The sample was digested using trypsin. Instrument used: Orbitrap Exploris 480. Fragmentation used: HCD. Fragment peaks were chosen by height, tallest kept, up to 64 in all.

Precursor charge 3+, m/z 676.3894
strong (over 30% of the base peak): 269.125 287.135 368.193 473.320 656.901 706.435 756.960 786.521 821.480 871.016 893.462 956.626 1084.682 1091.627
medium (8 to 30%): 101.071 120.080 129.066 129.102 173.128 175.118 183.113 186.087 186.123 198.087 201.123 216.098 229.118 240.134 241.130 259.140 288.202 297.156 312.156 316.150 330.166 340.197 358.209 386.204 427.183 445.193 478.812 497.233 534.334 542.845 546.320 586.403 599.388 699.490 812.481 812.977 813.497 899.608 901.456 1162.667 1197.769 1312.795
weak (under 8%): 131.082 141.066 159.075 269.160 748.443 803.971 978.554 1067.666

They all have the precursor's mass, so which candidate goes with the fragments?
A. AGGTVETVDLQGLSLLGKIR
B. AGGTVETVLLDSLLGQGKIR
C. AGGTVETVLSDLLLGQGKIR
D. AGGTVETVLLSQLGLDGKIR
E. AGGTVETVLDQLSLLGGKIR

Final answer: A, AGGTVETVDLQGLSLLGKIR. Matching b and y ions: 24 for A, 14 for B, 14 for C, 14 for D and 18 for E.

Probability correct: 0.99
Peaks accounted for:
m/z 821.480: y15(2+)
m/z 956.626: y9
m/z 756.960: y14(2+)
m/z 786.521: y7
m/z 1084.682: y10
m/z 269.125: b4-H2O
m/z 473.320: y4
m/z 871.016: y16(2+)
m/z 368.193: b5-H2O
m/z 656.901: y12(2+)
m/z 287.135: b4
m/z 706.435: y13(2+)
m/z 812.977: y15-H2O(2+) M+1
m/z 812.481: y15-H2O(2+)
m/z 586.403: y5
m/z 599.388: y11(2+)
m/z 1312.795: y12
m/z 201.123: TV internal
m/z 129.066: b2
m/z 173.128: TV-CO internal
m/z 699.490: y6
m/z 101.071: a2
m/z 358.209: a5
m/z 899.608: y8
m/z 186.087: b3
m/z 1197.769: y11
m/z 316.150: TVD internal
m/z 229.118: VE internal
m/z 312.156: TVE-H2O internal
m/z 175.118: y1
m/z 259.140: a4
m/z 497.233: b6-H2O
m/z 183.113: TV-H2O internal
m/z 386.204: b5
m/z 198.087: GGT-H2O internal
m/z 288.202: y2
m/z 216.098: GGT internal
m/z 445.193: ETVD internal
m/z 186.123: GK internal
m/z 330.166: TVE internal
m/z 534.334: y10-NH3(2+)
m/z 542.845: y10(2+)
m/z 478.812: y9(2+)
m/z 978.554: y19(2+)
m/z 159.075: GT internal
m/z 1067.666: y10-NH3
m/z 141.066: GT-H2O internal
m/z 131.082: GT-CO internal
m/z 748.443: y14-NH3(2+)